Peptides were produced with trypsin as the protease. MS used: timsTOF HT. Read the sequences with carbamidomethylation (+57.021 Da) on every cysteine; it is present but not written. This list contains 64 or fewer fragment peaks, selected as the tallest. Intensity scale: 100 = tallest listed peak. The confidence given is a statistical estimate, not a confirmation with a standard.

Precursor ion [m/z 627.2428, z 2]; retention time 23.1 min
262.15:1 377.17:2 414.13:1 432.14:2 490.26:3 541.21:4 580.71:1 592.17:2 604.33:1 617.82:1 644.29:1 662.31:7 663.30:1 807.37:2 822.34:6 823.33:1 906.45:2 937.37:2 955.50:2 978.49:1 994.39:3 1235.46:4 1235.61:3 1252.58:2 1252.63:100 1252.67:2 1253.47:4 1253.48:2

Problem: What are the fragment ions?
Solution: 262.15 [y2], 377.17 [y3], 490.26 [y4], 662.31 [y6], 822.34 [y7], 937.37 [y8], 994.39 [y9], 541.21 [y10^2+], 432.14 [b5], 592.17 [b6], 644.29 [y6-H2O], 414.13 [b5-H2O], 1253.47 [precursor]

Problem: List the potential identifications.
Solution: GDSGDCGDIDSR
Conf.: confident, 99%

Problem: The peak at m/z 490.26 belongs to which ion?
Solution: What appears at m/z 490.26 is y4, namely the last 4 residues (IDSR), charge 1+.